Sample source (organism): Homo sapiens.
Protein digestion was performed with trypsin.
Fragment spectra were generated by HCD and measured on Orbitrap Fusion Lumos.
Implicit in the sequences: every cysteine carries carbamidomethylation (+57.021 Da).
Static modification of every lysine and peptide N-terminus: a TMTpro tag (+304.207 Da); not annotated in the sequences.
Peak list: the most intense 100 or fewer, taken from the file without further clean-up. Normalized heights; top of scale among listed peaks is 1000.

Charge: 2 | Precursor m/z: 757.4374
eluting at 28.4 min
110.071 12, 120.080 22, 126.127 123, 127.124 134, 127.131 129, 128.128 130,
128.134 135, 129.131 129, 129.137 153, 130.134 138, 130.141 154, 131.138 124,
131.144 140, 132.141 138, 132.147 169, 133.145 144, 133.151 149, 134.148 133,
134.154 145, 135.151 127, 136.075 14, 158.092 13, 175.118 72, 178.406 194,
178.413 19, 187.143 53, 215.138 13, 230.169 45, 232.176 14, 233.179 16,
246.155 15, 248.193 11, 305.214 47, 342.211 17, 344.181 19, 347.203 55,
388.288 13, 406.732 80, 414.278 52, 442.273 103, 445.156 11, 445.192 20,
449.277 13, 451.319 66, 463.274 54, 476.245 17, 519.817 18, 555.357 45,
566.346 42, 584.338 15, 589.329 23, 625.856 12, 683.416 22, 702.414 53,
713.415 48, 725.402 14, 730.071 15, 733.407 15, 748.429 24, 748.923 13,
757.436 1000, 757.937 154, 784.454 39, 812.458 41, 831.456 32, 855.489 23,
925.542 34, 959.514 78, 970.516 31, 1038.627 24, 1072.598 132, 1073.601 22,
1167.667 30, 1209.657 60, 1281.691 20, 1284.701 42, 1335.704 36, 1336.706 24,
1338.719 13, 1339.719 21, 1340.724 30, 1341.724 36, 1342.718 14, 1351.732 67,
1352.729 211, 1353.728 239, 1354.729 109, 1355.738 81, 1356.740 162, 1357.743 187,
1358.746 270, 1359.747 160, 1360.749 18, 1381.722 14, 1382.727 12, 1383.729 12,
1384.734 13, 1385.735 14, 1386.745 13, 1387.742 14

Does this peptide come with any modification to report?
None.

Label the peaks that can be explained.
imm H (110.071), reporter (126.127), reporter (127.124), reporter (127.131), reporter (128.128), reporter (128.134), reporter (129.131), reporter (129.137), reporter (130.134), reporter (130.141), reporter (131.138), reporter (131.144), reporter (132.141), reporter (132.147), reporter (133.145), reporter (133.151), reporter (134.148), reporter (134.154), reporter (135.151), y_1-NH3 (158.092), y_1 (175.118), y_2 (246.155), intact tag (305.214), internal LET (344.181), y_3 (347.203), a_1 (414.278), b_1 (442.273), b_5++ (463.274), y_4 (476.245), b_6++ (519.817), b_2 (555.357), b_7++ (584.338), y_5 (589.329), b_8-H2O++ (625.856), b_3 (683.416), y_6 (702.414), p-H2O++ (748.429), p++ (757.436), p++ isotope (757.937), b_4 (812.458), y_7 (831.456), b_5 (925.542), y_8 (959.514), b_6 (1038.627), y_9 (1072.598), y_9 isotope (1073.601), b_7 (1167.667)

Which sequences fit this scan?
HLQELLETAR [0.99]

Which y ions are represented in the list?
y1, y2, y3, y4, y5, y6, y7, y8 and y9.

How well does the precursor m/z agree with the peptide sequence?
The deviation from the calculated m/z of 757.4365 is +1.2 ppm.

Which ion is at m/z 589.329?
The identity of the m/z 589.329 peak is y_5: the last 5 residues (LETAR), charge 1+.